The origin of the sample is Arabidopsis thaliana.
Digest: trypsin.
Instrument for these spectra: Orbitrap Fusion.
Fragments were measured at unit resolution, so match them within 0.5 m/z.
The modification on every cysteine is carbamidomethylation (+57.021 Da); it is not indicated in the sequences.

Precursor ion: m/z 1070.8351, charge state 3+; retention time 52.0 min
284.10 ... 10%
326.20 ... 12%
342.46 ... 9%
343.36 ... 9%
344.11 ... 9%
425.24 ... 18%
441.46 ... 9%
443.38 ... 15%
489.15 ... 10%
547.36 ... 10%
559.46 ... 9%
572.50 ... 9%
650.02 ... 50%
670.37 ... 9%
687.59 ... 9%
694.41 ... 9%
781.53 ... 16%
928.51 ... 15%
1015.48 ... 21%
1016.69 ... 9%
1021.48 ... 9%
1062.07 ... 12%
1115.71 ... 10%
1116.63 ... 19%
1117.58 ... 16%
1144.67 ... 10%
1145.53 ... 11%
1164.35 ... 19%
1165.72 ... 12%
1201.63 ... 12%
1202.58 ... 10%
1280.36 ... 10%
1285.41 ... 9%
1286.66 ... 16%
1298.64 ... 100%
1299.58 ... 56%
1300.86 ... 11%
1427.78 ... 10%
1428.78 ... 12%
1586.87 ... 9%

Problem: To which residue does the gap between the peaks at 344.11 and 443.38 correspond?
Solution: Gap: 99.27 | Match: valine (V) | Residue mass: 99.07

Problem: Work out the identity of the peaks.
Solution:
y_12+: 1298.64
y_12+ 13C: 1299.58
y_12++: 650.02
y_9+: 1015.48
b_10+: 1164.35
b_4-H2O+: 425.24
y_7+: 781.53
y_8+: 928.51
b_4+: 443.38
y_11+: 1201.63
b_3-H2O+: 326.20
y_5+: 547.36
y_10+: 1144.67
y_13+: 1427.78
y_11+ 13C: 1202.58
a_9+: 1021.48
y_3-H2O+: 343.36
b_6+: 670.37
b_3+: 344.11
y_6+: 694.41

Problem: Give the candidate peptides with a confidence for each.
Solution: ELTVVQSYEDLEETFEPGESFSFDATIK
Probability: 99%

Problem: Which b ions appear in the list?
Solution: b3, b4, b6 and b10.

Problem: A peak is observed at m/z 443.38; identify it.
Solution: m/z 443.38 is assigned as b_4+, that is, the first 4 residues (ELTV), charge 1+.

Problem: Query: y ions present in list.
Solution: y5, y6, y7, y8, y9, y10, y11, y12 and y13.

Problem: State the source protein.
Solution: peptidylprolyl isomerase (AN1_LOCUS9475, A0A654EXL8), residues 175 to 202 (shared; other genes: 2).